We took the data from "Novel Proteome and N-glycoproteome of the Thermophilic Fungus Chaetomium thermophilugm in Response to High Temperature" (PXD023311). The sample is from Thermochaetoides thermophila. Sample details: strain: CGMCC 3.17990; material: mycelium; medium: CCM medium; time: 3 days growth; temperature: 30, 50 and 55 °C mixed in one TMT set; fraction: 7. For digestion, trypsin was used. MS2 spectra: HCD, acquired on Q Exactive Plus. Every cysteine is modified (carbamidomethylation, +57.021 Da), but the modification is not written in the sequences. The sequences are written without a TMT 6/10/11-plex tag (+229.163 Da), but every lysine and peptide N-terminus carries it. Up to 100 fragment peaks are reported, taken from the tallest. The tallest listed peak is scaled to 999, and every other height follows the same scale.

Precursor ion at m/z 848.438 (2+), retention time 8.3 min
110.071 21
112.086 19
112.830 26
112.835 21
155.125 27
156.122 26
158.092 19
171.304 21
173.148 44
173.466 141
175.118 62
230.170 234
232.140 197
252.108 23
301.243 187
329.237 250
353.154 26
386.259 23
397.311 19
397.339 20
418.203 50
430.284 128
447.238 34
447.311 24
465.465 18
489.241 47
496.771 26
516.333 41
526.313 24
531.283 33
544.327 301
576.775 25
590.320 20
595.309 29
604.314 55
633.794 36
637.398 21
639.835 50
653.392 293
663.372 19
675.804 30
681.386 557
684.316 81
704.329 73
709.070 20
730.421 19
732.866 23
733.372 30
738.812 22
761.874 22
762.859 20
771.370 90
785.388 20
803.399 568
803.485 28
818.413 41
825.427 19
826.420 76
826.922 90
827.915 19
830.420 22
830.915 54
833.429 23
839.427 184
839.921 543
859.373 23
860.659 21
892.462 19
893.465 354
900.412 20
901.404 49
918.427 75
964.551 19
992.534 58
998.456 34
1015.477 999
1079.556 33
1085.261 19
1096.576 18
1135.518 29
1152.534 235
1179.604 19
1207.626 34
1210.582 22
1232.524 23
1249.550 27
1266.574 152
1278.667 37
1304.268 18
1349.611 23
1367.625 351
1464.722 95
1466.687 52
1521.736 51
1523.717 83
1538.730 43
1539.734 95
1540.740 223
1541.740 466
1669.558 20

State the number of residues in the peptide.
Residue count: 14.

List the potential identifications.
VTNHPDVSQAGEGR, good

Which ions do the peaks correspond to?
1015.48 is y10+; 803.40 is y8+; 681.39 is b4+; 839.92 is parent-NH3++; 893.47 is b6+; 1367.63 is y13+; 544.33 is b3+; 653.39 is a4+; 329.24 is b1+; 1152.53 is y11+; 230.17 is tag ion; 232.14 is y2+; 301.24 is a1+; 839.43 is parent-H2O++; 1266.57 is y12+; 430.28 is b2+; 1464.72 is b12+; 684.32 is y13++; 918.43 is y9+; 704.33 is y7+; 175.12 is y1+; 992.53 is b7+; 604.31 is b9++; 1521.74 is b13+; 418.20 is y4+; 639.84 is b10++; 901.40 is y9-NH3+; 489.24 is y5+; 516.33 is a3+; 1278.67 is b10+; 633.79 is y12++; 998.46 is y10-NH3+; 1207.63 is b9+; 531.28 is b8-H2O++; 1079.56 is b8+; 675.80 is y13-NH3++; 733.37 is b12++ isotope; 595.31 is b9-H2O++; 1135.52 is y11-NH3+; 1249.55 is y12-NH3+; 496.77 is b7++; 353.15 is internal TNH; 576.78 is y11++; 526.31 is b3-H2O+; 1349.61 is y13-H2O+; 252.11 is internal NH; 732.87 is b12++; 110.07 is imm(H); 900.41 is y9-H2O+; 785.39 is y8-H2O+; 158.09 is y1-NH3+; 112.09 is imm(R-NH3); 663.37 is b4-H2O+